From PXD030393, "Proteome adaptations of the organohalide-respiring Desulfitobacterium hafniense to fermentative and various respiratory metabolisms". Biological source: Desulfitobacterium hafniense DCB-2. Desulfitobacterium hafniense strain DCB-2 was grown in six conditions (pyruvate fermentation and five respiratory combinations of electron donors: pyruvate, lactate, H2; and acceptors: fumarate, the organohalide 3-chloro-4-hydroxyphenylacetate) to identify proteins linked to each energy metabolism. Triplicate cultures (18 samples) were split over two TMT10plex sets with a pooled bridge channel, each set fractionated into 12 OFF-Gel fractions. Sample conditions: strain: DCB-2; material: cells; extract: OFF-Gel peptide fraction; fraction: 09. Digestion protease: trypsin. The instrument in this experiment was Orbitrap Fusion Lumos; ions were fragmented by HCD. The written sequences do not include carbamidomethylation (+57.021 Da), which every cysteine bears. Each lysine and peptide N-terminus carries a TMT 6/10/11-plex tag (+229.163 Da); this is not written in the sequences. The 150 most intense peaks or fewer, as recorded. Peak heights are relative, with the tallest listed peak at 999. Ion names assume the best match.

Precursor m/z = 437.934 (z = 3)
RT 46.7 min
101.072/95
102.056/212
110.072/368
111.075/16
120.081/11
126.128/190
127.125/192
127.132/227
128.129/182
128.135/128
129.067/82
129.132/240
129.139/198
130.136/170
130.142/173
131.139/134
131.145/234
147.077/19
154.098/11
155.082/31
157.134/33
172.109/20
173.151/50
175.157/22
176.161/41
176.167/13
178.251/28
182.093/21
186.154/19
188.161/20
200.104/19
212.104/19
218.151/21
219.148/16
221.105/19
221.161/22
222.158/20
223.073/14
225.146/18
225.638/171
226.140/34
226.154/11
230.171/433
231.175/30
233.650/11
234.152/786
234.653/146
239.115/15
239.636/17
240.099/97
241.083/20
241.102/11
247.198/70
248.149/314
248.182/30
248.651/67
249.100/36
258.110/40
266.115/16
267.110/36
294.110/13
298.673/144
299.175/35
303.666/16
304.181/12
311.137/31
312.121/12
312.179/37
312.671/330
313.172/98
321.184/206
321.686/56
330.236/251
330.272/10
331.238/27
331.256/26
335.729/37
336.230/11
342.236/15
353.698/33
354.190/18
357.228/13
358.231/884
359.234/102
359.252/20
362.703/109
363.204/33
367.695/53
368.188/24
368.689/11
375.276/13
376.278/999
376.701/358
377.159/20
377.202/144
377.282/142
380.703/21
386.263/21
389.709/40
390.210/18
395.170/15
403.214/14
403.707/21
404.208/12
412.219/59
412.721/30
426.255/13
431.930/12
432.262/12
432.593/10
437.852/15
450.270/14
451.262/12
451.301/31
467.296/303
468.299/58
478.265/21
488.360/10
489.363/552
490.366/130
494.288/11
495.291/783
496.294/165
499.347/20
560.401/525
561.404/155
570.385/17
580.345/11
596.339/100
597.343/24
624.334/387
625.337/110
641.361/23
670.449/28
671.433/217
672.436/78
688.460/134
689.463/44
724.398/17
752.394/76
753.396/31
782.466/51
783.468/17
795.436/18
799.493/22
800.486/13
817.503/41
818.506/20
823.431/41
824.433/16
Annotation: 376.278: y1; 489.363: y2; 560.401: y3; 688.460: y4; 817.503: y5; 358.231: b1; 495.291: b2; 248.149: b2++; 624.334: b3; 312.671: b3++; 752.394: b4; 376.701: b4++; 823.431: b5; 412.219: b5++; 359.252: y1-NH3; 670.449: y4-H2O; 671.433: y4-NH3; 799.493: y5-H2O; 478.265: b2-NH3; 239.636: b2-NH3++; 303.666: b3-H2O++; 367.695: b4-H2O++; 368.188: b4-NH3++; 403.214: b5-H2O++; 403.707: b5-NH3++; 330.236: a1; 467.296: a2; 596.339: a3; 724.398: a4; 795.436: a5; 431.930: prec-H2O+++; 172.109: QA-CO internal; 200.104: QA internal; 239.115: HE-CO internal; 240.099: EQ-H2O internal; 249.100: HE-H2O internal; 258.110: EQ internal; 267.110: HE internal; 377.159: HEQ-H2O internal; 395.170: HEQ internal; 101.072: imm. Q; 102.056: imm. E; 110.072: imm. H; 230.171: cleaved tag; 126.128: reporter ion; 127.125: reporter ion; 127.132: reporter ion; 128.129: reporter ion; 128.135: reporter ion; 129.132: reporter ion; 129.139: reporter ion; 130.136: reporter ion; 130.142: reporter ion; 131.139: reporter ion; 131.145: reporter ion; 111.075: imm. H isotope; 231.175: cleaved tag isotope; 241.102: EQ-H2O internal isotope; 248.651: b2++ isotope; 313.172: b3++ isotope; 331.238: a1 isotope; 359.234: b1 isotope; 368.689: b4-NH3++ isotope; 377.202: b4++ isotope; 404.208: b5-NH3++ isotope; 412.721: b5++ isotope; 432.262: prec-H2O+++ isotope; 432.593: prec-H2O+++ 2nd isotope; 468.299: a2 isotope; 490.366: y2 isotope; 496.294: b2 isotope; 561.404: y3 isotope; 597.343: a3 isotope; 625.337: b3 isotope; 672.436: y4-NH3 isotope; 689.463: y4 isotope; 753.396: b4 isotope; 818.506: y5 isotope; 824.433: b5 isotope
Best match: QHEQAIK - near certain
PTMs: only the fixed ones; Share of listed intensity explained: 78%; Bond coverage: 6 of 6; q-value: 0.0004; Species: Desulfitobacterium hafniense; Measured neutral mass: 1310.780 Da